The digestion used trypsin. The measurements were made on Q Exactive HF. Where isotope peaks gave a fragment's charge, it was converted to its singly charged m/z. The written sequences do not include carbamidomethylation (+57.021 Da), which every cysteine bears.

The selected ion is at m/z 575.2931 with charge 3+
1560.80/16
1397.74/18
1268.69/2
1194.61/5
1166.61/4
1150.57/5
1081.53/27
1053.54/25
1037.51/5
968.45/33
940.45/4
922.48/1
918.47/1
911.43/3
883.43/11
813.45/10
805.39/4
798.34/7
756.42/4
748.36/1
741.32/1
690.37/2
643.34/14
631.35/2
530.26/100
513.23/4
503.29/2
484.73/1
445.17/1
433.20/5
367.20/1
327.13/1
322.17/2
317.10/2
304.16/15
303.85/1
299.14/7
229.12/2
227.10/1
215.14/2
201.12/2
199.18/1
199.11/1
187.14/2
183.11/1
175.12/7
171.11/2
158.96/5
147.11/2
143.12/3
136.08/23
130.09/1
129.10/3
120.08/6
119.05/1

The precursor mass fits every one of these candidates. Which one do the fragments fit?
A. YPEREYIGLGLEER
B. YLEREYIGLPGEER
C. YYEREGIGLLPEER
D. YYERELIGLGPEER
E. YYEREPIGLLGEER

Result: C, YYEREGIGLLPEER. b and y ion matches: 4 for A, 4 for B, 19 for C, 10 for D and 8 for E.

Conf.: 0.99
Fragment ions: 175.12 y1, 304.16 y2, 433.20 y3, 530.26 y4, 643.34 y5, 322.17 y5++, 756.42 y6, 813.45 y7, 1268.69 y11, 1397.74 y12, 1560.80 y13, 327.13 b2, 741.32 b5, 798.34 b6, 911.43 b7, 968.45 b8, 484.73 b8++, 1081.53 b9, 1194.61 b10, 513.23 y4-NH3, 690.37 y12-H2O++, 299.14 a2, 883.43 a7, 940.45 a8, 1053.54 a9, 1166.61 a10, 143.12 internal-GI-CO, 171.11 internal-GI, 199.11 internal-PE-CO, 227.10 internal-PE, 136.08 immonium Y